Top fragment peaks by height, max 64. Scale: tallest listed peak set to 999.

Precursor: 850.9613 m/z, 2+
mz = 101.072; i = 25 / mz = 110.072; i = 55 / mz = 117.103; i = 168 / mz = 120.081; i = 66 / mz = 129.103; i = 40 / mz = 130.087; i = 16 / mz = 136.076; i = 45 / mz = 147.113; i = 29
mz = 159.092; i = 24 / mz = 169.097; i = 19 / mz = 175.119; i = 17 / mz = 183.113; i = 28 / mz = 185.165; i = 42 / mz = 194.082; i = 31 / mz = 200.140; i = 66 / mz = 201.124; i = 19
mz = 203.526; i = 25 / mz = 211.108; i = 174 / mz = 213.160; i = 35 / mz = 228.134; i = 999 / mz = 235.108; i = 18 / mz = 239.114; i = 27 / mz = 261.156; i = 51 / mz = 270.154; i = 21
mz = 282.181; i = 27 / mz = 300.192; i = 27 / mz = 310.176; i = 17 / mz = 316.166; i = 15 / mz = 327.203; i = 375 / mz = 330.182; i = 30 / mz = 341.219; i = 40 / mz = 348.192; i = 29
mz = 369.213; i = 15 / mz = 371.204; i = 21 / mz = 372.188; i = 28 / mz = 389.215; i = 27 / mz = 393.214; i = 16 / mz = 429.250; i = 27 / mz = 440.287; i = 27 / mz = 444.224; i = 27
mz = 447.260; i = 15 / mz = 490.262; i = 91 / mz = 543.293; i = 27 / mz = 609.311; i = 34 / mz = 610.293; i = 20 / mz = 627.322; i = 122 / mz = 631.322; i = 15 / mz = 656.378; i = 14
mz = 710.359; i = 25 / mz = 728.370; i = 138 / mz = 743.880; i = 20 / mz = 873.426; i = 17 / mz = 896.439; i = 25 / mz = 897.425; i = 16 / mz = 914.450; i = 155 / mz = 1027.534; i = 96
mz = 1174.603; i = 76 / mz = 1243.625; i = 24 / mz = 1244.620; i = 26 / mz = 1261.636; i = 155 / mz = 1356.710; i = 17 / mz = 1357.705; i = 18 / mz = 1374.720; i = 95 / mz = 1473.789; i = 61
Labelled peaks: y1 (147.113); y2 (261.156); y3 (389.215); y4 (490.262); y5 (627.322); y6 (728.370); y7 (914.450); y8 (1027.534); y9 (1174.603); y10 (1261.636); y10^2+ (631.322); y11 (1374.720); y12 (1473.789); b2 (228.134); b3 (327.203); b4 (440.287); y1-18 (129.103); y1-17 (130.087); y3-18 (371.204); y3-17 (372.188); y5-18 (609.311); y5-17 (610.293); y6-18 (710.359); y7-18 (896.439); y7-17 (897.425); y10-18 (1243.625); y11-18 (1356.710); b2-17 (211.108); b3-17 (310.176); b6-18 (656.378); a2 (200.140); internal-LS-18 (183.113); internal-VL-28 (185.165); internal-LS (201.124); internal-VL (213.160); internal-SF (235.108); internal-TH (239.114); internal-VLS-18 (282.181); internal-VLS (300.192); internal-LSF-18 (330.182); internal-QVL (341.219); internal-LSF (348.192); internal-VLSF (447.260); Q immonium (101.072); H immonium (110.072); F immonium (120.081); W immonium (159.092); y10-18 13C (1244.620); y11-18 13C (1357.705)
Proposed sequence: VQVLSFLWTHTQNK
Confidence: very strong
Also possible: none in contention
PTMs: none; Chemical formula: C79H121N21O21; Theoretical neutral mass: 1699.9046 Da; Error: +2.0 ppm; Share of listed intensity explained: 88%; Bond coverage: 12 of 13; Source protein: Focadhesin (FOCAD, Q5VW36); Protein positions: 689-702; Protein's organism: Homo sapiens

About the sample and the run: Species: Homo sapiens. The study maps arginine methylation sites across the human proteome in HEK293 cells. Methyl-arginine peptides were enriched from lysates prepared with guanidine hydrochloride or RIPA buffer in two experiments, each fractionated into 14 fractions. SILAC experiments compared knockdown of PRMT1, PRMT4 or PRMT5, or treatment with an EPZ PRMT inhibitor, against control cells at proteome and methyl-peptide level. Sample conditions: strain: HEK293; material: cells; method: SILAC labelling; fraction: 13. Proteins were cut into peptides with trypsin. For these spectra the fragmentation method was HCD.